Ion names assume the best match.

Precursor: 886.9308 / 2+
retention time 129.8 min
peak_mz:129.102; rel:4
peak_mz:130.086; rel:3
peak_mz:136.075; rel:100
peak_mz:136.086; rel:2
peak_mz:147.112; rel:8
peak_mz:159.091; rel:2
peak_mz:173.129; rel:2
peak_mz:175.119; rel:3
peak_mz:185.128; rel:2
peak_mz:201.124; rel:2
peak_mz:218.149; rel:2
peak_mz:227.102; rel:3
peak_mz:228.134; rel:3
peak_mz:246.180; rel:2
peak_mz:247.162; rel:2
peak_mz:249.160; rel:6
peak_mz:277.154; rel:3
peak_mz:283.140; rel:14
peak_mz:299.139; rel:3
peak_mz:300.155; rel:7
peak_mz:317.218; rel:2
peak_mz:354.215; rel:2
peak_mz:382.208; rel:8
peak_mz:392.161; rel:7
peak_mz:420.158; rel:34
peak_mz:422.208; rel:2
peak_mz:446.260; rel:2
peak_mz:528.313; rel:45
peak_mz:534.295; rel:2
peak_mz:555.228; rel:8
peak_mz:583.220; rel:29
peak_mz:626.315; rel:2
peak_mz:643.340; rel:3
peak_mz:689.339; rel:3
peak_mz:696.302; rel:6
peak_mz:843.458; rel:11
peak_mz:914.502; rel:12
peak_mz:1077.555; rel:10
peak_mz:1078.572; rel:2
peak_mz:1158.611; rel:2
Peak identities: 147.112 y1 +K, 246.180 y2 +V, 317.218 y3 +A, 528.313 y5 +PN, 643.340 y6 +D, 843.458 y8 +SL, 1077.555 y10 +YA, 420.158 b3 +C[Pyro-carbamidomethyl]LY, 583.220 b4 +Y, 696.302 b5 +L, 129.102 y1-H2O, 130.086 y1-NH3, 626.315 y6-NH3, 392.161 a3, 555.228 a4, 173.129 int(SL-CO), 201.124 int(SL), 249.160 int(LY-CO), 277.154 int(LY), 283.140 int(PNA), 382.208 int(PNAV), 136.075 Y immonium
Plausible peptides: {"C[Pyro-carbamidomethyl]LYYLYASLDPNAVK": 0.70}

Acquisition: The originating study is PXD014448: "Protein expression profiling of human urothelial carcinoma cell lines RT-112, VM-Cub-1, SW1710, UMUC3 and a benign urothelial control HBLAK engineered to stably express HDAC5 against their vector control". The sample was taken from Homo sapiens. Conditions of this sample: strain: HBLAK; material: cultured cells; genotype: empty vector control; health: benign urothelial; medium: CnT-Prime epithelial culture medium. The proteins had been digested by trypsin. MS/MS on Q Exactive, fragmentation by HCD.